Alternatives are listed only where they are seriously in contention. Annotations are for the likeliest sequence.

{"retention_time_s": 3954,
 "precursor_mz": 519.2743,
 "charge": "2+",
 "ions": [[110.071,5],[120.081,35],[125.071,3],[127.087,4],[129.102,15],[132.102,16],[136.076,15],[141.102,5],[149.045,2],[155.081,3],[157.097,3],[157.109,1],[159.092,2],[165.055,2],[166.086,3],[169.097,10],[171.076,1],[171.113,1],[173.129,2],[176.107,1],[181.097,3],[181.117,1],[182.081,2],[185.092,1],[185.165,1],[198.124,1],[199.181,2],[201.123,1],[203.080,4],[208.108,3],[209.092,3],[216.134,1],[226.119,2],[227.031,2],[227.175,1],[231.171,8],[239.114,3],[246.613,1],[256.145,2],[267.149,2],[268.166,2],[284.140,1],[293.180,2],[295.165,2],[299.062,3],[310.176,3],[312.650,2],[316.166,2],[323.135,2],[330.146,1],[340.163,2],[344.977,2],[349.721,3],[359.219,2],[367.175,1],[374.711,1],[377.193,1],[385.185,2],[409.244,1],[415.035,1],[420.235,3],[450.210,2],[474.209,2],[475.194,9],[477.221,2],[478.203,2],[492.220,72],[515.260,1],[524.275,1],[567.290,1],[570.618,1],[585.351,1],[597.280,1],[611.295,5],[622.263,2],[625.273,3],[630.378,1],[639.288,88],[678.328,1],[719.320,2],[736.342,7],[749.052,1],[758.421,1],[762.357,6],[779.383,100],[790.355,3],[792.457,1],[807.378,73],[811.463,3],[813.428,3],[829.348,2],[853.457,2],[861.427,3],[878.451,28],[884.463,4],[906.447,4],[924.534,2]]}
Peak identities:
779.38  a7
639.29  b5
807.38  b7
492.22  b4
120.08  Imm-F
878.45  a8
132.10  y1
136.08  Imm-Y
169.10  int PA
475.19  b4-NH3
231.17  y2
736.34  b6
611.30  a5
141.10  int PA-CO
906.45  b8
790.36  b7-NH3
474.21  b4-H2O
268.17  int PAV
622.26  b5-NH3
719.32  b6-NH3
316.17  int FPA
377.19  b3
171.11  int AV
246.61  b4++
Candidate peptides:
1. RGYDFPAVL - 0.99
PTMs: none
Elemental formula: C49H72N12O13
Calculated mass: 1036.5342 Da
Matched intensity: 75%
Cleavages seen: 6 of 8
Protein match: EH domain-containing protein 2 (EHD2, Q9NZN4)
Residues: 167-175
Protein's organism: Homo sapiens
Observed mass: 1036.534 Da
Order not fixed by the main ion series: R1-Y3

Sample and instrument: Organism(s): Homo sapiens. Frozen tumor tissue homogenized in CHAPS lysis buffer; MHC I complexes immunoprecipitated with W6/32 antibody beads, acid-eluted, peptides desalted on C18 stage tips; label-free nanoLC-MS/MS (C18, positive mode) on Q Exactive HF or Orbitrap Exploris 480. Experimental condition: material: lung tumor tissue; clinical group: non-small cell lung carcinoma; extract: MHC class I immunoprecipitation (W6/32), eluted peptides. The experiment did not involve protease digestion of the sample.